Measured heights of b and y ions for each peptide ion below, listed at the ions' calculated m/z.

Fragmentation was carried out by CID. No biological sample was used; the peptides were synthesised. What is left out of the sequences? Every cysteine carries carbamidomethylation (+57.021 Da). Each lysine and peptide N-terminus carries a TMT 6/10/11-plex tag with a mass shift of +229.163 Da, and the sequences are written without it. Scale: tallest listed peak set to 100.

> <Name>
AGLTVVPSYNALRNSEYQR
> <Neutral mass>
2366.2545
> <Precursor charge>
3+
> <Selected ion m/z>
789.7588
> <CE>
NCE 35
mz         intensity  Annotation
================================
301.207    18         b1
303.178    2          y2
358.229    18         b2
466.241    45         y3
471.313    23         b3
476.733    5          y7++
533.275    8          y8++
568.794    18         y9++
572.361    42         b4
595.283    6          y4
625.815    6          y10++
671.429    61         b5
682.315    18         y5
707.347    10         y11++
750.863    10         y12++
770.497    100        b6
796.358    15         y6
799.390    10         y13++
843.480    11         b14++
848.924    27         y14++
867.550    3          b7
886.996    8          b15++
898.458    27         y15++
948.982    69         y16++
951.518    92         b16++
952.460    18         y7
954.582    6          b8
1005.524   29         y17++
1033.049   16         b17++
1034.035   97         y18++
1065.544   3          y8
1097.079   52         b18++
1117.646   3          b9
1136.581   3          y9
1231.688   3          b10
1302.725   2          b11
1415.810   2          b12

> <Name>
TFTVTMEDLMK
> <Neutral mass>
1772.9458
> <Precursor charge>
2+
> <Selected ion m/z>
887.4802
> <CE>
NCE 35
mz         intensity  Annotation
================================
331.218    15         b1
376.276    32         y1
478.286    19         b2
507.316    22         y2
579.334    32         b3
598.317    2          y8++
620.400    100        y3
678.402    34         b4
722.375    2          y10++
735.427    25         y4
779.450    26         b5
864.470    56         y5
910.491    11         b6
995.510    20         y6
1039.533   15         b7
1096.558   58         y7
1154.560   86         b8
1195.626   25         y8
1267.644   24         b9
1296.674   23         y9
1398.685   18         b10
1443.742   22         y10

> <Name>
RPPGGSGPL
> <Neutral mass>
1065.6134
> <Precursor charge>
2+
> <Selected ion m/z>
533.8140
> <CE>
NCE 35
mz         intensity  Annotation
================================
229.155    46         y2
286.176    12         y3
319.203    7          b4++
347.714    8          b5++
373.208    10         y4
386.271    53         b1
391.230    13         b6++
419.740    45         b7++
430.230    2          y5
468.267    80         b8++
483.324    3          b2
487.251    4          y6
584.304    10         y7
637.398    3          b4
681.357    100        y8
694.420    6          b5
781.452    8          b6
838.473    29         b7

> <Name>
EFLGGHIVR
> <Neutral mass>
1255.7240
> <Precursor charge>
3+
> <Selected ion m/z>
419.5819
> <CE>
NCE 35
mz         intensity  Annotation
================================
175.119    15         y1
262.669    58         y4++
274.187    46         y2
291.180    22         y5++
319.690    39         y6++
359.213    12         b1
376.232    6          y7++
387.271    100        y3
435.737    46         b6++
449.767    5          y8++
492.279    11         b7++
506.281    75         b2
524.330    18         y4
541.813    4          b8++
581.352    14         y5
619.365    23         b3
638.373    48         y6
676.387    21         b4
733.408    53         b5
751.457    2          y7
870.467    3          b6